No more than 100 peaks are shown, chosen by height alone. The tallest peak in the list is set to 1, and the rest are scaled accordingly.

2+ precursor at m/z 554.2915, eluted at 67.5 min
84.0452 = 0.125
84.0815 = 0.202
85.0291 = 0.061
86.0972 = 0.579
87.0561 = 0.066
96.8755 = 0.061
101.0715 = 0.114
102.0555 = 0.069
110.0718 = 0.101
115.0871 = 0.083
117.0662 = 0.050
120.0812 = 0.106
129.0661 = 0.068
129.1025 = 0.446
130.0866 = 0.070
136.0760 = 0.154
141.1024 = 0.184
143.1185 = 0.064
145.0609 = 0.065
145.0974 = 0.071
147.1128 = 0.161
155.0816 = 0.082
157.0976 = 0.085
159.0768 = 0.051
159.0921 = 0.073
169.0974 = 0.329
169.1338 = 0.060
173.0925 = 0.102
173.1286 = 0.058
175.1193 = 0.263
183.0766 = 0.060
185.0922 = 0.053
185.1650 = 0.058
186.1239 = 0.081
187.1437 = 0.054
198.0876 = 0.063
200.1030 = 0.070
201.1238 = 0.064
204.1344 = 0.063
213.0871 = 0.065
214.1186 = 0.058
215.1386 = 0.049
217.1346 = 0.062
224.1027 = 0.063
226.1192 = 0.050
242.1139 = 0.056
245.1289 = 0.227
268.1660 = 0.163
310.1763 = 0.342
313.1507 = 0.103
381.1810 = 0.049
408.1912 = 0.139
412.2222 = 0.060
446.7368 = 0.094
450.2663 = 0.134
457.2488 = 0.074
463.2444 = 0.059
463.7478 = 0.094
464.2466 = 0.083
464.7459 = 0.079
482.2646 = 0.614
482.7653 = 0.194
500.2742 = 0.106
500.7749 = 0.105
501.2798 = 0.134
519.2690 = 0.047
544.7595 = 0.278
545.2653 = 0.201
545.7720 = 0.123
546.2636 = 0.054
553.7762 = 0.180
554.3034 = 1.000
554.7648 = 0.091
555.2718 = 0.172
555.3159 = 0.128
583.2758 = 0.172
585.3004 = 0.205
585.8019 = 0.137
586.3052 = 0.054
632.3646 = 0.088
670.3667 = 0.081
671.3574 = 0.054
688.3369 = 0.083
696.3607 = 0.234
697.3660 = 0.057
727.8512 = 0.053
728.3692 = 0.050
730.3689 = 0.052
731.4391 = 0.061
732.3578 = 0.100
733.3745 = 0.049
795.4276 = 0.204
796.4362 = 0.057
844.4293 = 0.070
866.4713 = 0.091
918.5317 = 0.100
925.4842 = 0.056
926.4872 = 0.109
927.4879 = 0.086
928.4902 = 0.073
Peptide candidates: {"GSPAVLTTSM(ox)K": "99%"}
PTMs: oxidation on M10; Monoisotopic mass: 1106.5642 Da; Error: +3.9 ppm; Share of listed intensity explained: 32%; Bonds covered: 7 of 10; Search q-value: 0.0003; Observed mass: 1106.568 Da
Fragment assignments:
ion	m/z
imm K-NH3	84.08
imm L/I	86.10
a2	117.07
y1-H2O	129.10
y1-NH3	130.09
b2	145.06
y1	147.11
a3	214.12
b3-H2O	224.10
b3	242.11
internal PAV	268.17
b4	313.15
y3	381.18
b5	412.22
y9-CH4SO++	450.27
y9++	482.26
y9++ M+1	482.77
y5	583.28
y6-CH4SO	632.36
y6	696.36
y6 M+1	697.37
y7	795.43
y7 M+1	796.44
y8	866.47

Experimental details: Conditions of this sample: organism: Synechococcus; treatment: cyanophage infection. The digest was prepared with trypsin. The instrument was Q Exactive, and the fragmentation method was HCD.